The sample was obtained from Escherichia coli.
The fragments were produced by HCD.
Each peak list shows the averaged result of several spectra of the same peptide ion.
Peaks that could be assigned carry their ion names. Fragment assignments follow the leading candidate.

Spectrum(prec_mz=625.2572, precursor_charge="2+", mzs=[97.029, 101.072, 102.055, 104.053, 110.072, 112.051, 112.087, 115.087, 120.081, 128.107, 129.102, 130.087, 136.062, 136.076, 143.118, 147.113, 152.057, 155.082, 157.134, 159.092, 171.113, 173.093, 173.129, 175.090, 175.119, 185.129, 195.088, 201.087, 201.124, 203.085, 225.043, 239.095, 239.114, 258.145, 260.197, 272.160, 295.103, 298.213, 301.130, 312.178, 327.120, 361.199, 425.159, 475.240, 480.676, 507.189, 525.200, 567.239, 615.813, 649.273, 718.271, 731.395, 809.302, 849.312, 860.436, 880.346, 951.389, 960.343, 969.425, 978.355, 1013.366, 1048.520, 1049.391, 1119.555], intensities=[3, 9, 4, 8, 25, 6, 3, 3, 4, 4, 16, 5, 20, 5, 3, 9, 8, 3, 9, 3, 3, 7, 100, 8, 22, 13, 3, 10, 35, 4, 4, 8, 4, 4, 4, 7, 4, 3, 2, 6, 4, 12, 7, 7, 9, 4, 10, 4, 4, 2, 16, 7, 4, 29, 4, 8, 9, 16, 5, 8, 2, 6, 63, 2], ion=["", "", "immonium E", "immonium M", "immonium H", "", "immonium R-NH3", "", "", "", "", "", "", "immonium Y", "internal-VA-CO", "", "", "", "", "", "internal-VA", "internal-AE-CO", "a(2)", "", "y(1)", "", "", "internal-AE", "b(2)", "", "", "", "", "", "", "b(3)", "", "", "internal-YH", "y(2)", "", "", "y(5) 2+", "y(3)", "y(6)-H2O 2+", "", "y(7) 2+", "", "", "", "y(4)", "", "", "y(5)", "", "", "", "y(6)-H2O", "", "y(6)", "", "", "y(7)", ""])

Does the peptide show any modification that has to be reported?
Yes, phosphorylation on Y6.

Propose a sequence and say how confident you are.
TVAEMY(ph)YHR
Conf.: strong

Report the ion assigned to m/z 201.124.
At m/z 201.124 the ion is b(2), which denotes the first 2 residues (TV), charge 1+.

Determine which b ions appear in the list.
b2 and b3.

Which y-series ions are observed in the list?
y1, y2, y3, y4, y5, y6 and y7.

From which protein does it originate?
5-amino-6-(5-phospho-D-ribitylamino)uracil phosphatase YbjI (ybjI, P75809), residues 124 to 132.